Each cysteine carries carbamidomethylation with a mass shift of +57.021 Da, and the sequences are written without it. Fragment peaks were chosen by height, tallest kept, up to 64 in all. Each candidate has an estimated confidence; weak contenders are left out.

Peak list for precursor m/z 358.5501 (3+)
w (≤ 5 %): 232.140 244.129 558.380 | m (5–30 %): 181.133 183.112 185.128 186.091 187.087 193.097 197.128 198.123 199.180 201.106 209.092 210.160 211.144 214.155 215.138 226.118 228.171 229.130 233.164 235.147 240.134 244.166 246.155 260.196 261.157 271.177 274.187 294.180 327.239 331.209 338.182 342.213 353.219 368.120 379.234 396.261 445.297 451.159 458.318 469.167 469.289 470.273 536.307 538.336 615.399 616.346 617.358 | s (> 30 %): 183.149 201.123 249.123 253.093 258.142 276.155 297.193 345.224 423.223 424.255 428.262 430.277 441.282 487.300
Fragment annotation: {"y2": 276.155, "y3": 423.223, "y4": 536.307, "b2": 228.171, "b3": 327.239, "b4": 441.282, "b5": 538.336, "y2-H2O": 258.142, "b2-H2O": 210.160, "b2-NH3": 211.144, "b4-NH3": 424.255, "b5-NH3^2+": 261.157}
Potential peptides:
1. KVVNPLFEK, 99%
Mods: none
Error: +0.4 ppm
Cleavages seen: 6 of 8
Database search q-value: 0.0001
Taxon: Homo sapiens
Measured neutral mass: 1072.628 Da
Stretches of unproven order: K1-V2, E8-K9

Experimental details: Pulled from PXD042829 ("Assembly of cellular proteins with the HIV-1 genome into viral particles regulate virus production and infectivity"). organism=Homo sapiens. Peptides were produced with trypsin as the protease. Instrument for these spectra: Q Exactive. Fragment m/z values are singly charged equivalents where a charge could be assigned, and as recorded otherwise.